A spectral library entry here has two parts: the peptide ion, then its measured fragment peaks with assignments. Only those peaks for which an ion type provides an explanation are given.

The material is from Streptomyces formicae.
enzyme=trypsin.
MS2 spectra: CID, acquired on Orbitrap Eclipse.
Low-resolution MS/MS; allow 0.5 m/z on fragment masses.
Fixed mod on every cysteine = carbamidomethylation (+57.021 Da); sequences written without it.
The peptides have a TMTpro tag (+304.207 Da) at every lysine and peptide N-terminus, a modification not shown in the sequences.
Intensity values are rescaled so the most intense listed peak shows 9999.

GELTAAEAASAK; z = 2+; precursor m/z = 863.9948
451.29  5406 y1
491.27  3003 b2
522.35  4147 y2
604.32  4615 b3
609.44  9224 y3
680.47  5748 y4
705.38  5306 b4
733.47  1031 y5-H2O
751.48  9470 y5
752.54  1252 y5 isotope
758.50  1764 b5-H2O
776.47  5874 b5
847.51  6555 b6
855.03  8062 precursor-H2O++
880.54  5277 y6
881.72  1993 y6 isotope
951.56  5984 y7
952.49  1114 y7 isotope
976.51  9999 b7
977.48  1396 b7 isotope
1022.61  5183 y8
1047.53  8004 b8
1048.51  1267 b8 isotope
1118.61  9218 b9
1119.61  1191 b9 isotope
1123.61  5955 y9
1124.69  1067 y9 isotope
1187.64  1457 b10-H2O
1205.62  5448 b10
1236.71  4415 y10
1258.62  5138 b11-H2O
1276.63  2119 b11
1365.75  1627 y11
Match probability: 99%